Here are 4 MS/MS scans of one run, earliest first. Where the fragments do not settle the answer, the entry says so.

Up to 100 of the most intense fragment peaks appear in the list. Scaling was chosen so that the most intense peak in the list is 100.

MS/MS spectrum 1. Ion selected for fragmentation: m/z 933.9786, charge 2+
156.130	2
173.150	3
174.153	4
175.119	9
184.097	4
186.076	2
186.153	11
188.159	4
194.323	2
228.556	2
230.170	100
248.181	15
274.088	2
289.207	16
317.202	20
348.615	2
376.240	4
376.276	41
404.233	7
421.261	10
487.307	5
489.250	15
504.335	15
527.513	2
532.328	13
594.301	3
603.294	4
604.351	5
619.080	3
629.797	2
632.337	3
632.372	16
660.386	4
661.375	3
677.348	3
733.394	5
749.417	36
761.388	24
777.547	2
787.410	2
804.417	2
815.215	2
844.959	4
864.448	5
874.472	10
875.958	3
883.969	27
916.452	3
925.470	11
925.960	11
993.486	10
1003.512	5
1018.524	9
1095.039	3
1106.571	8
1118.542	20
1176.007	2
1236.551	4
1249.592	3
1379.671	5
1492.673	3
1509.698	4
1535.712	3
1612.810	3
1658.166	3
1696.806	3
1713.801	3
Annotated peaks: 376.276 [y1], 504.335 [y2], 749.417 [y4], 864.448 [y5], 993.486 [y6], 1106.571 [y7], 317.202 [b1], 404.233 [b2], 761.388 [b4], 874.472 [b5], 1003.512 [b6], 1118.542 [b7], 1249.592 [b8], 487.307 [y2-NH3], 289.207 [a1], 376.240 [a2], 604.351 [a3], 733.394 [a4], 925.470 [parent-NH3 2+], 230.170 [intact tag]
Ranked matches:
* (tmt)-SSK(succ)ELEDMNQK(tmt) | very likely, 85%

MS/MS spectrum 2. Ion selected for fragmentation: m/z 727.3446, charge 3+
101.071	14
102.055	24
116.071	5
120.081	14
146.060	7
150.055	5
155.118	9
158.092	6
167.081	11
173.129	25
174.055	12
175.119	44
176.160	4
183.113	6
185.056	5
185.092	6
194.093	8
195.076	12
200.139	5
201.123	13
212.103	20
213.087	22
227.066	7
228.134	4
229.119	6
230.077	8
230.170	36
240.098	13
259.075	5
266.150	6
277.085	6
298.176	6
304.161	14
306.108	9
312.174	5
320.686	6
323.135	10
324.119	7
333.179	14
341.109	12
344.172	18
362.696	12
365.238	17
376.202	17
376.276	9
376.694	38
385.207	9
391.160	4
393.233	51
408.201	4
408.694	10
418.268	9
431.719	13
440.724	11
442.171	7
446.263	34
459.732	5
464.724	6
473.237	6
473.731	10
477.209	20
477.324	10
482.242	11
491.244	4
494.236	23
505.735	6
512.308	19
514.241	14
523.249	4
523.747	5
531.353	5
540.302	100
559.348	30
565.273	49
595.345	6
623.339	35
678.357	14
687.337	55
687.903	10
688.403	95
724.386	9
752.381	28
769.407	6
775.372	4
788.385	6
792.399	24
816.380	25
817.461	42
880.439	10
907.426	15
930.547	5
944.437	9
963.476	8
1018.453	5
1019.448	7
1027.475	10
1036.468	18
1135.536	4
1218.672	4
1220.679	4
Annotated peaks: 175.119 [y1], 304.161 [y2], 494.236 [y3], 565.273 [y4], 678.357 [y5], 792.399 [y6], 907.426 [y7], 1036.468 [y8], 1135.536 [y9], 393.233 [b1], 540.302 [b2], 687.337 [b3], 816.380 [b4], 944.437 [b5], 158.092 [y1-NH3], 477.209 [y3-NH3], 775.372 [y6-NH3], 1018.453 [y8-H2O], 1019.448 [y8-NH3], 623.339 [b3-CH4SO], 752.381 [b4-CH4SO], 880.439 [b5-CH4SO], 1027.475 [b6-H2O], 365.238 [a1], 512.308 [a2], 788.385 [a4], 391.160 [internal-AW(kyn)E], 101.071 [immonium Q], 102.055 [immonium E], 120.081 [immonium F], 230.170 [intact tag]
Ranked matches:
* (tmt)-YFM(ox)EQTVEDNLAW(kyn)ER | very likely, 90%

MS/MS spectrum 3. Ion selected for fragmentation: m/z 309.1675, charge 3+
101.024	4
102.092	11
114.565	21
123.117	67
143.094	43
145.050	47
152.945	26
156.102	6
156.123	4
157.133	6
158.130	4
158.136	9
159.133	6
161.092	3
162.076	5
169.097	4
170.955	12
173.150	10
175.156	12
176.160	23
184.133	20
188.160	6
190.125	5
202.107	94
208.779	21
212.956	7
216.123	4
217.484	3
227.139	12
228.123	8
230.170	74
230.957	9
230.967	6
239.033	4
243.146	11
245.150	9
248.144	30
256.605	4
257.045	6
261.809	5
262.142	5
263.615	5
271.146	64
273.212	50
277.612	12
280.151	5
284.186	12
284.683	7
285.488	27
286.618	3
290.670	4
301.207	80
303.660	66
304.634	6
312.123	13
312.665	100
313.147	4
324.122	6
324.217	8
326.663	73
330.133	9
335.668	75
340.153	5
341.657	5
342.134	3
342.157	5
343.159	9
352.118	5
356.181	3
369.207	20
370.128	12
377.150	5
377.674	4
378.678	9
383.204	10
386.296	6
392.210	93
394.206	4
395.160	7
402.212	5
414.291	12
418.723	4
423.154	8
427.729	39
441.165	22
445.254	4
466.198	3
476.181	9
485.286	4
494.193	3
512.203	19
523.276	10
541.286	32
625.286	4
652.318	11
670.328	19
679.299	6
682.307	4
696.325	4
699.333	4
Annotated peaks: 161.092 [y2], 441.165 [y4], 512.203 [y5], 625.286 [y6], 301.207 [b1], 414.291 [b2], 652.318 [b4], 423.154 [y4-H2O], 494.193 [y5-H2O], 273.212 [a1], 386.296 [a2], 230.170 [intact tag]
Ranked matches:
* (tmt)-ALAELAA + a calcium ion in place of two protons (+37.947 Da) (site open) | toss-up, 40%

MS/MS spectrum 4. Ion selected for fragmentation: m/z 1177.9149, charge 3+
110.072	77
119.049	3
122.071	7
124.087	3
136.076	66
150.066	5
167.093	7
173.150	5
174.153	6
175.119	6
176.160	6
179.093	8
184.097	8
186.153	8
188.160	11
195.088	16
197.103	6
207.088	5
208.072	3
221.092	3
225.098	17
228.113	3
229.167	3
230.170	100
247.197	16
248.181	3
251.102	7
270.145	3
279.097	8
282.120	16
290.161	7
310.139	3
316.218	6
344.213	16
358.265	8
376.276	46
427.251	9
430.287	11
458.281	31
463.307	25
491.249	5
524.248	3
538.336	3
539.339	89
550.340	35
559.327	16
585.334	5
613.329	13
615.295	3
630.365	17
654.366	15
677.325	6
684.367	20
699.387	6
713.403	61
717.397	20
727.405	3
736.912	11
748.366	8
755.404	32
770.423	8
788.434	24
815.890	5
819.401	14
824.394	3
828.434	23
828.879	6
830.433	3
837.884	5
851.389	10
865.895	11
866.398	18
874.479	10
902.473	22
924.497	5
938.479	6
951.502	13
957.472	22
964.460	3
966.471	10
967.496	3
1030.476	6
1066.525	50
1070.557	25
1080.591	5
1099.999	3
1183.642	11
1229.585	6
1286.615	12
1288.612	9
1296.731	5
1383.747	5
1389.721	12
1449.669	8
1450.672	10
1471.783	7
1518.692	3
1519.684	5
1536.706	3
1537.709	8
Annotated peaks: 376.276 [y1], 463.307 [y2], 550.340 [y3], 713.403 [y4], 828.434 [y5], 957.472 [y6], 1070.557 [y7], 1183.642 [y8], 1296.731 [y9], 1383.747 [y10], 458.281 [b1], 559.327 [b2], 630.365 [b3], 717.397 [b4], 788.434 [b5], 951.502 [b6], 1066.525 [b7], 1229.585 [b8], 615.295 [b8 2+], 1286.615 [b9], 1449.669 [b10], 1536.706 [b11], 865.895 [b13 2+], 1030.476 [b16 2+], 358.265 [y1-H2O], 699.387 [b4-H2O], 770.423 [b5-H2O], 1518.692 [b11-H2O], 1519.684 [b11-NH3], 828.879 [b12-NH3 2+], 430.287 [a1], 167.093 [internal-HG-CO], 195.088 [internal-HG], 197.103 [internal-SH-CO], 207.088 [internal-SH-H2O], 221.092 [internal-YG], 225.098 [internal-SH], 251.102 [internal-YS], 279.097 [internal-YD], 282.120 [internal-SHG], 110.072 [immonium H], 136.076 [immonium Y], 230.170 [intact tag], 866.398 [b13 2+ iso1], 1450.672 [b10 iso1], 1537.709 [b11 iso1]
Ranked matches:
* (tmt)-K(succ)TASAYDYGYSHGLTDSSLLLEDYSSK(tmt) at M+2 | very likely, 90%

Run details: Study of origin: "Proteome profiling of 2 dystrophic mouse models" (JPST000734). The sample derives from Mus musculus. Sample conditions: strain: C57BL/6 background; material: tibialis anterior muscle; health: mixed: healthy and Duchenne muscular dystrophy models; time: 16 weeks of age; multiplexed genotypes: wild type, mdx, mdx52 (3 mice each); fraction: IEF fraction 19. Proteolysis: trypsin. Instrument = Q Exactive; fragmentation = HCD.